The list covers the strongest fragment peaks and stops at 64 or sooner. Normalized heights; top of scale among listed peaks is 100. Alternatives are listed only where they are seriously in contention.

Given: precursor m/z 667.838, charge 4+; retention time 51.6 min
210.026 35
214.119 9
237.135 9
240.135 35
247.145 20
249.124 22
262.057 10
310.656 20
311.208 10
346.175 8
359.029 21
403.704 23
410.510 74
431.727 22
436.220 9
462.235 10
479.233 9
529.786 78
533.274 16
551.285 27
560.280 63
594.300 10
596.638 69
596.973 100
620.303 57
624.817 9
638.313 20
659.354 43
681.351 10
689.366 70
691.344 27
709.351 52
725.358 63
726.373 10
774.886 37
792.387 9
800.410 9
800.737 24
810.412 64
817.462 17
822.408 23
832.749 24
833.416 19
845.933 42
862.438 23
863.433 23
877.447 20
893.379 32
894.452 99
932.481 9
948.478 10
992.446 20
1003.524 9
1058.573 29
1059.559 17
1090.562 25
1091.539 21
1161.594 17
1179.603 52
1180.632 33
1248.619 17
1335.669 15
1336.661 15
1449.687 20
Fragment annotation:
479.233: y4
689.366: y6
817.462: y7
932.481: y8
1003.524: y9
1090.562: y10
1161.594: y11
1248.619: y12
624.817: y12^2
1335.669: y13
1449.687: y14
725.358: y14^2
774.886: y15^2
845.933: y17^2
894.452: y18^2
596.638: y18^3
620.303: y19^3
800.410: y25^3
832.749: y26^3
551.285: b6
810.412: b9
533.274: b6-H2O
792.387: b9-H2O
863.433: b10-H2O
214.119: VN internal
240.135: APA internal
596.973: y18^3 iso1
800.737: y25^3 iso1
Peptide call: ATPPPSTASAPAAVNSSASADKPLSNMK, probability 0.99
PTMs: none; Calculated mass: 2667.3174 Da; Bond coverage: 17 of 27; Protein match: Poly [ADP-ribose] polymerase 1 (PARP1, P09874); Protein's organism: Homo sapiens; Precursor neutral mass: 2667.323 Da; Order not fixed by the main ion series: A1-T2, P4-S6, T7-S9, P23-L24, S25-K28

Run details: Species sampled: Homo sapiens. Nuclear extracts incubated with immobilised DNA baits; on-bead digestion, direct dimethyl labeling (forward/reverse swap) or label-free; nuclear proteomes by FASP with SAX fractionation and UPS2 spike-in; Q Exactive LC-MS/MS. Recorded for this sample: treatment: SP1 motif DNA; method: label-free; reduction/alkylation: DTT and iodoacetamide. The method of fragmentation was HCD.